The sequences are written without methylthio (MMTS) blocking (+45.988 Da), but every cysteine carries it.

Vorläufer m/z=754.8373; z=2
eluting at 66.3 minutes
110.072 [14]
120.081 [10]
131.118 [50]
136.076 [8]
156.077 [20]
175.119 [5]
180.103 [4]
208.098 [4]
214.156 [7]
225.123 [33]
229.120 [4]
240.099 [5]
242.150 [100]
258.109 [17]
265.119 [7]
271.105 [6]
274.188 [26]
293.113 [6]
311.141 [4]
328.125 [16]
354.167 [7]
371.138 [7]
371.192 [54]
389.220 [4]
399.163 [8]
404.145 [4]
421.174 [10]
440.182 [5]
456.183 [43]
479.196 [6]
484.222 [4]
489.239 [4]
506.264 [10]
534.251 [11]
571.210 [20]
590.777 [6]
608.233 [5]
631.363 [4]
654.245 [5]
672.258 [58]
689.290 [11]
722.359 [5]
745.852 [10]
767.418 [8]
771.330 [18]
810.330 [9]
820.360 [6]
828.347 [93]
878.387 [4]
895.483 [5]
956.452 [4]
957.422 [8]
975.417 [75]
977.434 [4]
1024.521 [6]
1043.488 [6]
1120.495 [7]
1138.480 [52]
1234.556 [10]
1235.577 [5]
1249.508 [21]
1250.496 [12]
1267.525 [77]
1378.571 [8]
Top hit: LQEYFGVTDGAGDH
Confidence: 99%
PTMs: none | Molecular formula: C66H93N17O24 | Calculated mass: 1507.6579 Da | Error: +1.4 ppm | Matched intensity: 77% | Species: Rattus norvegicus | Residues whose order the peaks leave open: L1-Q2
Fragment assignments: imm H 110.072, imm F 120.081, imm Y 136.076, y1 156.077, a2 214.156, b2-NH3 225.123, QE-H2O internal 240.099, b2 242.150, QE internal 258.109, EY-CO internal 265.119, y2 271.105, EY internal 293.113, YF internal 311.141, y3 328.125, b3-NH3 354.167, b3 371.192, y4 399.163, QEY internal 421.174, EYF internal 440.182, y5 456.183, a4 506.264, b4 534.251, y6 571.210, y7-H2O 654.245, y7 672.258, y13-H2O²⁺ 689.290, y8 771.330, y9-H2O 810.330, y9 828.347, y10 975.417, y11 1138.480, y12-H2O 1249.508, y12 1267.525

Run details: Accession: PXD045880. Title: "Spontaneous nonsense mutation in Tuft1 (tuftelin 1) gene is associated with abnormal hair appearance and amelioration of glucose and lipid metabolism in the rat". The sample originates from Rattus norvegicus. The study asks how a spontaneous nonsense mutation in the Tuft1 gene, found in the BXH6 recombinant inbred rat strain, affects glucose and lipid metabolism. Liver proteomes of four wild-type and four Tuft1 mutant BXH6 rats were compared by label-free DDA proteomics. Recorded for this sample: strain: BXH6 recombinant inbred; material: liver; genotype: Tuft1 nonsense mutant. The digest was prepared with trypsin. Spectra from Orbitrap Exploris 480, fragmentation method HCD.